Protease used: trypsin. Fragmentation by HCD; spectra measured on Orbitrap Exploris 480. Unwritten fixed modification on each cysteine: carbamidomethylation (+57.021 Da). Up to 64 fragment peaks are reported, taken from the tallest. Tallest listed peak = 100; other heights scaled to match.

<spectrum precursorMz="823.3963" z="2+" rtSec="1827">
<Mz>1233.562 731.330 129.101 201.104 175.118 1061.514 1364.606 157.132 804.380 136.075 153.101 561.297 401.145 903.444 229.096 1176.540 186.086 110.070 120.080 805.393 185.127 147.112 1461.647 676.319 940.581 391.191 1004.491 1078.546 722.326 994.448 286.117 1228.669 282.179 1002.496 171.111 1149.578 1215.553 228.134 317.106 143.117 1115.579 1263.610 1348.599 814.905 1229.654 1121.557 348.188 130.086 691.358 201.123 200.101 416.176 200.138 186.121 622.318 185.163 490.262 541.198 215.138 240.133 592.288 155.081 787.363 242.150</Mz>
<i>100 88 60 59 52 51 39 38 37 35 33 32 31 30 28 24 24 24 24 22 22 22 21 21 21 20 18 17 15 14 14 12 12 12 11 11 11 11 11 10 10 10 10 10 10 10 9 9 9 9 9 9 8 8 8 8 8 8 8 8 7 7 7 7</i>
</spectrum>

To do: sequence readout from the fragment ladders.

The 2+ precursor at m/z 823.3963 corresponds to a neutral mass of 1644.778 Da.

y series from the C-terminal end, starting value H2O + H+ (19.018):
y1 175.118: +156.100 = R
y3 391.191: +216.073 = possibly D + T, or E + S (order not shown)
y4 490.262: +99.071 = V
y5 561.297: +71.035 = A
y6 676.319: +115.022 = D
y7 804.380: +128.061 = Q
y8 903.444: +99.064 = V
y9 1004.491: +101.047 = T
y10 1061.514: +57.023 = G
y11 1176.540: +115.026 = a gap consistent with D
y12 1233.562: +57.022 = G
y13 1364.606: +131.044 = M
y14 1461.647: +97.041 = P
Whole peptide (MH+) minus the last y ion: 184.14 = possibly A + L/I (order not shown)

Start at 1.007 (a proton) and follow the b series from the N-terminus:
b2 185.127: +184.120 = possibly A + L/I (order not shown)
b3 282.179: +97.052 = P

From these steps alone: <gap 184.120>PMG<gap 115.026>GTVQDAV<gap 216.073>R.

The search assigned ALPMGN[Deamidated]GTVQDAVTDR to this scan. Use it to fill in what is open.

184.120: AL, 184.121 by calculation
115.026: N[Deamidated], 115.027 by calculation
216.073: TD, 216.075 by calculation
Calculated mass 1644.778 Da; observed 1644.778 Da.

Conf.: very high, 99%
What each peak is: 143.117 -> internal AV-CO; 157.132 -> a2; 171.111 -> internal AV; 175.118 -> y1; 185.127 -> b2; 200.138 -> internal VQ-CO; 201.123 -> internal TV; 228.134 -> internal VQ; 282.179 -> b3; 391.191 -> y3; 401.145 -> internal PMGN[Deamidated]; 490.262 -> y4; 561.297 -> y5; 676.319 -> y6; 722.326 -> y14-H2O++; 731.330 -> y14++; 804.380 -> y7; 903.444 -> y8; 1004.491 -> y9; 1061.514 -> y10; 1176.540 -> y11; 1215.553 -> y12-H2O; 1233.562 -> y12; 1364.606 -> y13; 1461.647 -> y14